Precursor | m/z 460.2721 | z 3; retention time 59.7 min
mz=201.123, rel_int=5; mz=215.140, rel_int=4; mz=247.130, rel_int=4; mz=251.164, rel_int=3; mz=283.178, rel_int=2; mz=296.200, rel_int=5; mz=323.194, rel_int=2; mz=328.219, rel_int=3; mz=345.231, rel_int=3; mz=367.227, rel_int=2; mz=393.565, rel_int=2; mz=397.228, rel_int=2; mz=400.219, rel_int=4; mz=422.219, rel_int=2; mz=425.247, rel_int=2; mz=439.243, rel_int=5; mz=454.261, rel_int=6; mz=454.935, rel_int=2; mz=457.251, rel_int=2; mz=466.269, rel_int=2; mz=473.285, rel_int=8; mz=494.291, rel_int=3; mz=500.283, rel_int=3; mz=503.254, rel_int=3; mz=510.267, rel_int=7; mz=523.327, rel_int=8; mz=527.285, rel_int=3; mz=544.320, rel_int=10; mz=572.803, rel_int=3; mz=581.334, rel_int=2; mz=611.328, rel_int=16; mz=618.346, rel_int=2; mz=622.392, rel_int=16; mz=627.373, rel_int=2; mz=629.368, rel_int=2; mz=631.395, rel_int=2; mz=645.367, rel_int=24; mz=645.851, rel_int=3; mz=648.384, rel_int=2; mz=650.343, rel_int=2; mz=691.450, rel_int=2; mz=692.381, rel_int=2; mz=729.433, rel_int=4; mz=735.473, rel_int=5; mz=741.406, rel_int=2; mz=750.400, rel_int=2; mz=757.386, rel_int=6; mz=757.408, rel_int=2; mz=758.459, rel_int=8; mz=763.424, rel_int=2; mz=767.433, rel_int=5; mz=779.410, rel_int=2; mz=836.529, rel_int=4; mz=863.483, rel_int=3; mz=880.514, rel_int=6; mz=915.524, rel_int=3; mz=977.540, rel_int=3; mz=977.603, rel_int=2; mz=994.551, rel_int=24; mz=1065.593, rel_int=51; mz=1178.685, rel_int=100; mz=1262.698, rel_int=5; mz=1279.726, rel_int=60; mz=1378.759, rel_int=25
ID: VTLANLRPNPGAR
P(correct): 0.99
Modified residues: none; Elemental formula: C59H103N21O17; Error: +7.5 ppm; Explained intensity: 59%; Measured neutral mass: 1377.794 Da; Residues whose order the peaks leave open: P8-R13
Labelled peaks: {"y11": 1178.685, "y12": 1279.726, "y10": 1065.593, "y9": 994.551, "y6": 611.328, "y8": 880.514, "prec-H2O+++": 454.261, "b3-H2O": 296.200, "b2": 201.123, "y12-NH3": 1262.698, "y7": 767.433, "int. TL": 215.140, "int. TLAN": 400.219, "y9-NH3": 977.540, "y8-NH3": 863.483, "y11-NH3++": 581.334, "y11+++": 393.565, "y7-NH3": 750.400}
Probably co-isolated: KPPTVVITAQAVR/3 at m/z 460.62, with y4 473.285, b5 523.327, y5 544.320, b6 622.392, y6 645.367, b7 735.473, y7 758.459, b8 836.529

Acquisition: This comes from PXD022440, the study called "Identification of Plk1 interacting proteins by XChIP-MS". The sample was prepared from Xenopus laevis. Conditions of this sample: material: chromatin immunoprecipitate from sperm nuclei replicated in egg extract; extract: formaldehyde cross-linked chromatin immunoprecipitation, in-gel tryptic digest. Digestion: trypsin. Run on TripleTOF 4600.